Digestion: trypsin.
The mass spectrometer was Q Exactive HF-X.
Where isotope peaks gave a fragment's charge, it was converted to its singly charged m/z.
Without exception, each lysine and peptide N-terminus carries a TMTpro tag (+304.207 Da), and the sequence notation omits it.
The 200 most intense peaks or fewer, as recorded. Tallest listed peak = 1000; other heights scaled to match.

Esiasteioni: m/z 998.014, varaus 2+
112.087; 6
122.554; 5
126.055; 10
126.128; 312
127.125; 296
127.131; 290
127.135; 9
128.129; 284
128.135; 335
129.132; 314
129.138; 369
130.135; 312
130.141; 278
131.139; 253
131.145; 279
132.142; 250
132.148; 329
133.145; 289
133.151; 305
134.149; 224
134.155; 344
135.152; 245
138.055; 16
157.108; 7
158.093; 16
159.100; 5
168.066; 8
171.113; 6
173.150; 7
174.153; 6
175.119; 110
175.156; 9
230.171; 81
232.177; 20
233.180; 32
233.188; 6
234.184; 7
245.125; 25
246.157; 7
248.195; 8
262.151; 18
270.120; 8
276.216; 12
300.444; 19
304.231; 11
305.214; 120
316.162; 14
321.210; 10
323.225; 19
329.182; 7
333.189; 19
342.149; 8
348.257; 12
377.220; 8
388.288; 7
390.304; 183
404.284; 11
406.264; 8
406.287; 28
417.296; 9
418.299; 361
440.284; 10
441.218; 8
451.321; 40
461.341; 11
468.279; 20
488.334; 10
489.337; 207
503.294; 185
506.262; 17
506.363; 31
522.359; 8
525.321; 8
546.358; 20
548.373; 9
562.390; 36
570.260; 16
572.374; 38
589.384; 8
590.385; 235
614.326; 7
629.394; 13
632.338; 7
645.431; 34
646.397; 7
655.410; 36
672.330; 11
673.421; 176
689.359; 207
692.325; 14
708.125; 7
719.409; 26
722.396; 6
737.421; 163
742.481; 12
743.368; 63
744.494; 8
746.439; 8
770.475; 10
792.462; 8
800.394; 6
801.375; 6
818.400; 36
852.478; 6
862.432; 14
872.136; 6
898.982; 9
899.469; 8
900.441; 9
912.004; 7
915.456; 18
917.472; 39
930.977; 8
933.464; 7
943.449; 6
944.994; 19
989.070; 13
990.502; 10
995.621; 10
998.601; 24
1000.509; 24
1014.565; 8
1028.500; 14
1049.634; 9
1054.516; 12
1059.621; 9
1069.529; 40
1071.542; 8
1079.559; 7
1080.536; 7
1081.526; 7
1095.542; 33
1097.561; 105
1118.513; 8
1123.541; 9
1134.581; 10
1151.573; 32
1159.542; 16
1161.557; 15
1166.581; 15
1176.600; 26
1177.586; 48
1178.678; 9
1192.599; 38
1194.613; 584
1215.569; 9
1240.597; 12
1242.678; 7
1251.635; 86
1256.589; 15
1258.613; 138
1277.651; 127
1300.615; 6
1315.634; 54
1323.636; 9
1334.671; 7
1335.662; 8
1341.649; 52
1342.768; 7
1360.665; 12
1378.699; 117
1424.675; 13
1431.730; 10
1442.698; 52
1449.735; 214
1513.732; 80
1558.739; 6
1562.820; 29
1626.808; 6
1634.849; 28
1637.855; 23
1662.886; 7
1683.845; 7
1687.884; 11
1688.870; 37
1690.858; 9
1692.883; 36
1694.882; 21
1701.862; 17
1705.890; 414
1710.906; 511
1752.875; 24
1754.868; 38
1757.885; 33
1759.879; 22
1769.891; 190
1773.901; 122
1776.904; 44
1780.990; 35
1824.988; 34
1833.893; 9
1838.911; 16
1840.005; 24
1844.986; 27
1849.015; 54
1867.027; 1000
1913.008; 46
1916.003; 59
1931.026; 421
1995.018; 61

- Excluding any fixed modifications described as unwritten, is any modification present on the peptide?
  Yes, the following: oxidation on M4 and oxidation on M7.

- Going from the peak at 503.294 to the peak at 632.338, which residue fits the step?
  Subtraction gives 129.044, which matches the residue mass of glutamate (E) (129.043).

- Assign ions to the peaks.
  175.12 -> y1 +R, 262.15 -> y2 +S, 333.19 -> y3 +A, 503.29 -> y5 +GL, 632.34 -> y6 +E, 689.36 -> y7 +G, 818.40 -> y8 +E, 917.47 -> y9 +V, 1161.56 -> y11 +PM(ox), 1258.61 -> y12 +P, 418.30 -> b1 +L, 489.34 -> b2 +A, 590.39 -> b3 +T, 737.42 -> b4 +M(ox), 157.11 -> y1-H2O, 158.09 -> y1-NH3, 245.13 -> y2-NH3, 316.16 -> y3-NH3, 614.33 -> y6-H2O, 672.33 -> y7-NH3, 800.39 -> y8-H2O, 801.38 -> y8-NH3, 900.44 -> y9-NH3, 1000.51 -> y10-CH4SO, 1097.56 -> y11-CH4SO, 1194.61 -> y12-CH4SO, 1240.60 -> y12-H2O, 1341.65 -> y13-CH4SO, 1442.70 -> y14-CH4SO, 1513.73 -> y15-CH4SO, 572.37 -> b3-H2O, 673.42 -> b4-CH4SO, 719.41 -> b4-H2O, 770.48 -> b5-CH4SO, 1014.57 -> b7-CH4SO, 1242.68 -> b9-CH4SO, 390.30 -> a1, 461.34 -> a2, 562.39 -> a3, 1995.02 -> p, 329.18 -> GLAS internal, 342.15 -> M(ox)PP internal, 441.22 -> PPM(ox)V internal, 570.26 -> PPM(ox)VE internal, 112.09 -> imm(R-NH3), 305.21 -> whole tag, 126.13 -> reporter ion, 127.13 -> reporter ion, 127.13 -> reporter ion, 127.14 -> reporter ion, 128.13 -> reporter ion, 128.14 -> reporter ion, 129.13 -> reporter ion, 129.14 -> reporter ion, 130.14 -> reporter ion, 130.14 -> reporter ion, 131.14 -> reporter ion, 131.15 -> reporter ion, 132.14 -> reporter ion, 132.15 -> reporter ion, 133.15 -> reporter ion, 133.15 -> reporter ion, 134.15 -> reporter ion, 134.16 -> reporter ion, 135.15 -> reporter ion

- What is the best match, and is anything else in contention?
  LATM(ox)PPM(ox)VEGEGLASR
P(correct): 99%

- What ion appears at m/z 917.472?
  The signal at m/z 917.472 is annotated y9: the last 9 residues (VEGEGLASR), charge 1+.